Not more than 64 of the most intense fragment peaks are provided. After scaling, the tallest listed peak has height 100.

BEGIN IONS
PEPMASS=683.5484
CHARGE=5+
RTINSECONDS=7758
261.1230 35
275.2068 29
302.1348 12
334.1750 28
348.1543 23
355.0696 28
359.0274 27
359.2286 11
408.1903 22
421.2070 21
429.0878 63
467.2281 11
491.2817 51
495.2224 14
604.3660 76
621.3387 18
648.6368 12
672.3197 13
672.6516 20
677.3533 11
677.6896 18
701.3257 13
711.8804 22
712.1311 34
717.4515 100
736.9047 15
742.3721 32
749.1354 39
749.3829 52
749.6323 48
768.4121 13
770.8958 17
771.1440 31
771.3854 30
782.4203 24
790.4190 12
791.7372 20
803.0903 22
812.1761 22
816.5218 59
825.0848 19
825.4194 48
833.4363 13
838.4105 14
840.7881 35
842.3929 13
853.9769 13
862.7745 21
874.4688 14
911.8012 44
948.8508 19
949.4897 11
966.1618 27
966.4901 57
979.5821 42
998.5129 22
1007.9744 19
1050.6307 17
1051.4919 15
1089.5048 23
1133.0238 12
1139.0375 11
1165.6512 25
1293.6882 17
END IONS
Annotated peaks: 275.2068 [y2+], 334.1750 [b3+], 348.1543 [int(SPY)], 359.2286 [y6++], 408.1903 [int(PYF)], 421.2070 [b4+], 491.2817 [y4+], 495.2224 [int(SPYF)], 604.3660 [y5+], 677.3533 [b12-H2O++], 711.8804 [y12-H2O++], 717.4515 [y6+], 816.5218 [y7+], 825.0848 [y21+++], 825.4194 [y21+++ 13C], 862.7745 [y22+++], 911.8012 [y23+++], 966.1618 [y24+++], 966.4901 [y24+++ 13C], 979.5821 [y8+], 998.5129 [y25+++], 1050.6307 [y9+], 1165.6512 [y10+], 1293.6882 [y11+]
Interpretation: GYISPYFINTSKGQKC[Carbamidomethyl]EFQDAYVLLSEKK - 0.99
Chemical formula: C156H237N37O47S
Precursor error: +1.3 ppm
Share of listed intensity explained: 48%
Measured neutral mass: 3412.706 Da

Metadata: Species listed for the study: Homo sapiens and Mus musculus. The protein sample was treated with trypsin for digestion. MS/MS acquired on Q Exactive.